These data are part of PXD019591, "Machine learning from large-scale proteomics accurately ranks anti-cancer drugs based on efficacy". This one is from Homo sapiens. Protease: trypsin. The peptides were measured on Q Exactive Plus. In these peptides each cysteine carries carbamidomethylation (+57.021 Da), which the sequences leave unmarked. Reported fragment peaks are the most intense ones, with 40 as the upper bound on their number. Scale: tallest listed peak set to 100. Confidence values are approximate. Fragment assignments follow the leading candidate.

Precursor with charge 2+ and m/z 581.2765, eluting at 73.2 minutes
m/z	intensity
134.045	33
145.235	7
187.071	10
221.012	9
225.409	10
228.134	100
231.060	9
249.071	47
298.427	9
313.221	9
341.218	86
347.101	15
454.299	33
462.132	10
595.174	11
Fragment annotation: y1 at 134.045, y2 at 249.071, b2 at 228.134, b3 at 341.218, b4 at 454.299, y2-H2O at 231.060, a3 at 313.221, int GE at 187.071, int CGE at 347.101, int CGED at 462.132
Top candidate: [Carbamyl]-ALLLLCGEDD
Reliability: 85%
Also possible: none in contention
Modifications: carbamylation on the N-terminus
Precursor mass error: +0.1 ppm
Backbone bonds with an ion: 5 of 9
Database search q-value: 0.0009
Protein: Annexin A5 (ANXA5, P08758)
Location: 311-320
Species: Homo sapiens
Residues whose order the peaks leave open: A1-L2, L5-E8